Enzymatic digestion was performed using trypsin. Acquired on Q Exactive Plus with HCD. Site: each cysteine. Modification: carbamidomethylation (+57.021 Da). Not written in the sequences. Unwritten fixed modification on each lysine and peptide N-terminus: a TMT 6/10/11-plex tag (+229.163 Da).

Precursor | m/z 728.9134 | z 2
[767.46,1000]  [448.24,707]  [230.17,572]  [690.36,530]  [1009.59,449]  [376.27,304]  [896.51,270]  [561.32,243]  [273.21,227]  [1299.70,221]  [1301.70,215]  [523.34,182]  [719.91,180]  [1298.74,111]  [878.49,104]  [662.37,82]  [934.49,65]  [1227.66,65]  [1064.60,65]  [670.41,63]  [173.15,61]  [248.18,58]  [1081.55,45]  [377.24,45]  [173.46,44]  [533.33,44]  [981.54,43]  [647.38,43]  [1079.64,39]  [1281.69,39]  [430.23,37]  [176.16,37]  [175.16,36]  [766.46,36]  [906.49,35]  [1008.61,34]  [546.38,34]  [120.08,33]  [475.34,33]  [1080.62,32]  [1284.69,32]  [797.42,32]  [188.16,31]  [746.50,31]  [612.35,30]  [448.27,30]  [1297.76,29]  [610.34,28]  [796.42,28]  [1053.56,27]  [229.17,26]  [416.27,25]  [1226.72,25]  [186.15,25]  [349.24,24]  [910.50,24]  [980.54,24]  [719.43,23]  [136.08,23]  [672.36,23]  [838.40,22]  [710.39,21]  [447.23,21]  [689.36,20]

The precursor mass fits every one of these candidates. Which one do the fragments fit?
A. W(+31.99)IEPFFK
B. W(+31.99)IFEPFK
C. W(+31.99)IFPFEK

A
A count of matched b and y ions gives 11 for A, 8 for B and 6 for C.

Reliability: 0.90
Peak identities:
* 120.08 = Imm-F
* 230.17 = whole tag
* 376.27 = y1
* 448.24 = b1
* 523.34 = y2
* 533.33 = a2
* 561.32 = b2
* 662.37 = a3
* 670.41 = y3
* 672.36 = b3-H2O
* 690.36 = b3
* 719.91 = prec-H2O++
* 767.46 = y4
* 878.49 = y5-H2O
* 896.51 = y5
* 906.49 = a5
* 934.49 = b5
* 1009.59 = y6
* 1053.56 = a6
* 1081.55 = b6